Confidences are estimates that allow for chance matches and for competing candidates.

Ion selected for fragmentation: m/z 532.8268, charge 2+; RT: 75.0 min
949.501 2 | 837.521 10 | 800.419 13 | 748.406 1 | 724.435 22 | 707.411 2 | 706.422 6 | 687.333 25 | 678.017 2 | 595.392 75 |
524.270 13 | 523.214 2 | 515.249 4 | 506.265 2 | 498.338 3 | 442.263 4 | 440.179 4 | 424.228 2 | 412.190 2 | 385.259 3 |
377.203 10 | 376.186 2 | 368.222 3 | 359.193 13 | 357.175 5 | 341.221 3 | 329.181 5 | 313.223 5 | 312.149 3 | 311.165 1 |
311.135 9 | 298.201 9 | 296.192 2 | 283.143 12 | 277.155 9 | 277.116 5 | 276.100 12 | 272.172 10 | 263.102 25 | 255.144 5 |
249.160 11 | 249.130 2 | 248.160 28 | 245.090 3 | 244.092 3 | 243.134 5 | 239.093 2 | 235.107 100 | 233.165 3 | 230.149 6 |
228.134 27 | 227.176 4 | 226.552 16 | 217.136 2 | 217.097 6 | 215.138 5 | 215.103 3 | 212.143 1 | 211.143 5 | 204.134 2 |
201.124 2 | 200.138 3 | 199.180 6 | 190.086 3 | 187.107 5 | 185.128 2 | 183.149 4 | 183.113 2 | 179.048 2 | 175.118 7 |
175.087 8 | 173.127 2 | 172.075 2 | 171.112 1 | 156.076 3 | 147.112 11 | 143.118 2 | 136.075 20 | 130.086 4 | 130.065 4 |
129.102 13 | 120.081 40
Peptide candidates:
  GGLLEPIIPR	99%
Intensity explained: 26%
Measured neutral mass: 1063.639 Da
Residues whose order the peaks leave open: G1-L3
What each peak is: 595.39 is y5, 228.13 is b3, 724.44 is y6, 837.52 is y7, 272.17 is y2, 298.20 is y5²⁺, 175.12 is y1, 706.42 is y6-H2O, 255.14 is y2-NH3, 313.22 is a4, 200.14 is a3, 498.34 is y4, 385.26 is y3, 341.22 is b4, 707.41 is y6-NH3

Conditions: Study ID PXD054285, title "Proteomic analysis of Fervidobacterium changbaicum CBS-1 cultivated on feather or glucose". In terms of species, the sample is from Fervidobacterium changbaicum. The sample: strain: CBS-1; genome: CP026721. Digestion was done with trypsin. The mass spectrometer used for acquisition was Orbitrap Exploris 480.